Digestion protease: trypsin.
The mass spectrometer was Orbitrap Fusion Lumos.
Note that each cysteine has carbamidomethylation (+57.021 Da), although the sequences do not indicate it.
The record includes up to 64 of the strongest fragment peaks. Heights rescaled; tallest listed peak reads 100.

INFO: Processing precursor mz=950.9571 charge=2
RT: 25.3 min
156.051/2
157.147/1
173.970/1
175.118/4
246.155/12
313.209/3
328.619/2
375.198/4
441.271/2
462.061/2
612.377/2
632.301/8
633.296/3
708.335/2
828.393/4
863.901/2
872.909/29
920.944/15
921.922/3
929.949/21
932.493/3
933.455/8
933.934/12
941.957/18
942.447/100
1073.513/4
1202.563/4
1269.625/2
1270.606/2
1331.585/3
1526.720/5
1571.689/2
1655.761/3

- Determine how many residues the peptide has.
  The peptide has 17 residues.

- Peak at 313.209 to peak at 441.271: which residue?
  The gap equals 128.062 and corresponds to glutamine (Q), which has a residue mass of 128.059.

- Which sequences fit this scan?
  - RRQEEEAGALEAGEEAR (0.99)

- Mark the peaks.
  - y1, 175.118
- y2, 246.155
- b2, 313.209
- y3, 375.198
- b3, 441.271
- y6, 632.301
- b6, 828.393
- b16++, 863.901
- y16++, 872.909
- prec-H2O++, 941.957
- prec-NH3++, 942.447
- y11, 1073.513
- y12, 1202.563
- b11, 1269.625
- b14, 1526.720
- y15-NH3, 1571.689
- b15, 1655.761

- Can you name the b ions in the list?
  b2, b3, b6, b11, b14, b15 and b16.

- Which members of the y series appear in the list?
  y1, y2, y3, y6, y11, y12 and y16.

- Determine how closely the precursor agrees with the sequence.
  We calculate m/z 950.9590, so the error is -2.0 ppm.